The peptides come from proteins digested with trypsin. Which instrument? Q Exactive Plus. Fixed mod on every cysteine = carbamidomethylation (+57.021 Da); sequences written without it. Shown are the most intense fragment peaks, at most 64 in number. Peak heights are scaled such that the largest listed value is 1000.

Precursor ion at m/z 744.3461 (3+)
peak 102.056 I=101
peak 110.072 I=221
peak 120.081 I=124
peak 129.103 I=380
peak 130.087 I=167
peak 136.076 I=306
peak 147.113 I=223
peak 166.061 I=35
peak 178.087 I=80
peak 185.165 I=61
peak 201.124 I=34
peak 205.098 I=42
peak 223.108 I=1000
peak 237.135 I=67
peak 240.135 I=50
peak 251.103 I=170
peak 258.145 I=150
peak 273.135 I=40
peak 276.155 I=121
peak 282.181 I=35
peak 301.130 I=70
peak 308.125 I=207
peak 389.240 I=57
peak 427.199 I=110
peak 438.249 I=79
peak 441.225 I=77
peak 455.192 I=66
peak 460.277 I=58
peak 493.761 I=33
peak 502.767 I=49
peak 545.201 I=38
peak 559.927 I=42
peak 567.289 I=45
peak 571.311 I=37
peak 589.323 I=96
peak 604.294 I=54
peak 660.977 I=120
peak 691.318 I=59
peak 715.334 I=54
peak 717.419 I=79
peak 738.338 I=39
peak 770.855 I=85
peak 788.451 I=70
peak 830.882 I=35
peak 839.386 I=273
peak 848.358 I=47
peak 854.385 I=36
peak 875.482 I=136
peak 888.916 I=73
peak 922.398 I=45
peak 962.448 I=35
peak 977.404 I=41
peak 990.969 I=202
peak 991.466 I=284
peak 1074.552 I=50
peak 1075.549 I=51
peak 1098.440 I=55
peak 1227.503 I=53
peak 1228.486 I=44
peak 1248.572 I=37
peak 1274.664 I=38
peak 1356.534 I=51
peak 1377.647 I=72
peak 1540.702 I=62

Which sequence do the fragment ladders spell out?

For the precursor at m/z 744.3461 in charge state 3+, the neutral mass is 2230.016 Da.

y ions: C-terminus first, starting mass water plus a proton (19.018):
y1 147.113: +128.095 = K
y2 276.155: +129.042 = E
y3 389.240: +113.085 = L/I
y4 460.277: +71.037 = A
y5 589.323: +129.046 = E
y6 717.419: +128.096 = K
y7 788.451: +71.032 = A
y8 875.482: +87.031 = S
y? 1377.647: +502.165 = a gap of unknown composition
y? 1540.702: +163.055 = Y
Subtract the last y ion from the whole peptide (MH+): 690.32 = a gap of unknown composition

b series | from N-terminus | start H+ (1.007):
b2 251.103: +250.096 = a gap that could be S + Y
b3 308.125: +57.022 = G
b4 455.192: +147.067 = F
b6 691.318: +236.126 = a gap that could be H + V
b7 854.385: +163.067 = Y
b9 1098.440: +244.055 = a gap that could be D + E
b11 1356.534: +258.094 = perhaps E + E

Sequence with mass gaps: <250.096>GF<236.126>Y<244.055><258.094>SAKEALEK. L stands for leucine or isoleucine, which have the same mass.

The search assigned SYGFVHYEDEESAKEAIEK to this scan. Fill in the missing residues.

SY accounts for the 250.096 gap (calc. 250.095).
VH accounts for the 236.126 gap (calc. 236.127).
ED accounts for the 244.055 gap (calc. 244.070).
EE accounts for the 258.094 gap (calc. 258.085).
Total: 2230.007 Da calculated, 2230.016 Da from the precursor.

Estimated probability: 99%
Fragment annotation:
* 147.113 = y1
* 276.155 = y2
* 389.240 = y3
* 460.277 = y4
* 589.323 = y5
* 717.419 = y6
* 788.451 = y7
* 875.482 = y8
* 438.249 = y8++
* 502.767 = y9++
* 567.289 = y10++
* 1377.647 = y12
* 1540.702 = y13
* 770.855 = y13++
* 839.386 = y14++
* 888.916 = y15++
* 962.448 = y16++
* 990.969 = y17++
* 660.977 = y17+++
* 715.334 = y18+++
* 251.103 = b2
* 308.125 = b3
* 455.192 = b4
* 691.318 = b6
* 854.385 = b7
* 1098.440 = b9
* 1227.503 = b10
* 1356.534 = b11
* 129.103 = y1-H2O
* 130.087 = y1-NH3
* 258.145 = y2-H2O
* 571.311 = y5-H2O
* 493.761 = y9-H2O++
* 830.882 = y14-NH3++
* 223.108 = a2
* 427.199 = a4
* 738.338 = p-H2O+++
* 205.098 = int. GF
* 237.135 = int. VH
* 273.135 = int. HY-CO
* 301.130 = int. HY
* 441.225 = int. GFVH
* 545.201 = int. HYED
* 102.056 = E immonium
* 110.072 = H immonium
* 120.081 = F immonium
* 136.076 = Y immonium
* 991.466 = y17++ iso1